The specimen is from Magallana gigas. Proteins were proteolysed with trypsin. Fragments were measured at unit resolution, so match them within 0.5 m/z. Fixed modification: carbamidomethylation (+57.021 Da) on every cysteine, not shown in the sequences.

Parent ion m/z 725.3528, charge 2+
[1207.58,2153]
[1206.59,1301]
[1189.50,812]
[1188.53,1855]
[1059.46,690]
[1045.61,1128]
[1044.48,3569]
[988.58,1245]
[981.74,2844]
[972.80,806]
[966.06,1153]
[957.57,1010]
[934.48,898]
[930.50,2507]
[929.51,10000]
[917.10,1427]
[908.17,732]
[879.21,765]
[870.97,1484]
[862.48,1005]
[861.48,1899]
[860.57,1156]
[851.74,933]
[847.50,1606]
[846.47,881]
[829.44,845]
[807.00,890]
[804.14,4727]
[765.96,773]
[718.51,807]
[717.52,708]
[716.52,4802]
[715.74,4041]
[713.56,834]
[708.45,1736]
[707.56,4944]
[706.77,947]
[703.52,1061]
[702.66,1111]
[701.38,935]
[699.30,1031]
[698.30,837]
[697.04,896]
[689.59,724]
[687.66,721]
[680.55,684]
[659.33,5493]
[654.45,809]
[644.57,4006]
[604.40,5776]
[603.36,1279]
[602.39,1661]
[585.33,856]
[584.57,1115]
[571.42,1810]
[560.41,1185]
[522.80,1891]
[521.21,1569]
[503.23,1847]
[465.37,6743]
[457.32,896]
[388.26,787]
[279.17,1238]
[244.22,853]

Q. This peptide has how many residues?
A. Residue count: 12.

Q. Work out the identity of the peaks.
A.
| m/z | ion |
|---|---|
| 244.22 | y2 +PK |
| 571.42 | y5 +QQA |
| 718.51 | y6 +F |
| 929.51 | y8 +PN |
| 465.37 | y8++ |
| 1044.48 | y9 +D |
| 522.80 | y9++ |
| 1207.58 | y10 +Y |
| 604.40 | y10++ |
| 521.21 | b4 |
| 879.21 | b7 +PNF |
| 1206.59 | b10 +QQA |
| 701.38 | y6-NH3 |
| 388.26 | b3-H2O |
| 503.23 | b4-H2O |
| 861.48 | b7-H2O |
| 1188.53 | b10-H2O |
| 716.52 | parent-H2O++ |
| 862.48 | b7-H2O isotope |
| 930.50 | y8 isotope |
| 1045.61 | y9 isotope |

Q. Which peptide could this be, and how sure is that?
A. EIYDPNFQQAPK
How sure: 99%
Other contenders: -

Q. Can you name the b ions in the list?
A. b4, b7 and b10.

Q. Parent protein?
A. Limbin (A0A8W8IHB8), residues 1670 to 1681 (other genes whose proteins hold it: 1).

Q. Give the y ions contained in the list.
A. y2, y5, y6, y8, y9 and y10.

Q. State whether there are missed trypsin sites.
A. Missed cleavages: none.